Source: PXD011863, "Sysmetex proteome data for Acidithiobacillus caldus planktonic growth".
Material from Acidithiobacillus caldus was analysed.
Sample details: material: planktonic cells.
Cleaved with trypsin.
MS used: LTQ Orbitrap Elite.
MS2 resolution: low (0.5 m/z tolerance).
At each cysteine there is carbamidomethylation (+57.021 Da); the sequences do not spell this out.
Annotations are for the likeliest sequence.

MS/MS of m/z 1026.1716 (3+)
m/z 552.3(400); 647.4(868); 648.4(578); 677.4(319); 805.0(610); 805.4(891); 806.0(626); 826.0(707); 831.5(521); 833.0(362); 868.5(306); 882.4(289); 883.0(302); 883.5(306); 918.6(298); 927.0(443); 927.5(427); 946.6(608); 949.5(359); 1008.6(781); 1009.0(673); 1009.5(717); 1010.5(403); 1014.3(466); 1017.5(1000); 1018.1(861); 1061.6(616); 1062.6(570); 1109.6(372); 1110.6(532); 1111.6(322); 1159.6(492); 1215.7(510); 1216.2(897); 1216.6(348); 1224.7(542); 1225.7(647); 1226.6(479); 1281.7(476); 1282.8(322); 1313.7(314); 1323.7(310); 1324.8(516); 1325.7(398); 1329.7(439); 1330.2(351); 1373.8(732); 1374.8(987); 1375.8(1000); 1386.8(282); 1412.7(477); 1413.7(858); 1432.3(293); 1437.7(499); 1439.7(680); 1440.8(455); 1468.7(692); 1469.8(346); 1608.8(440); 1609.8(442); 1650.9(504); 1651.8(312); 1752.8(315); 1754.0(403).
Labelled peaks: y6 647.4, y8 +AI 831.5, y9 +D 946.6, y10 +Y 1109.6, y11 +D 1224.7, y13 +TS 1412.7, y15 +PV 1608.8, y15++ 805.0, y17 +GS 1752.8, y27++ 1432.3, b12 1225.7, b13 +V 1324.8, b15 +GS 1468.7, b17++ +PV 833.0, b18++ +T 883.5, b24++ 1215.7, b27++ +NLD 1386.8, b12 isotope 1226.6, b13 isotope 1325.7, b15 isotope 1469.8, y15 isotope 1609.8, y17 isotope 1754.0
ID: GGVPMIHGN[Deamidated]VVYVGSPVTSDYDAINLDTGK
Estimated confidence: leaning, 65%
Precursor neutral mass: 3075.493 Da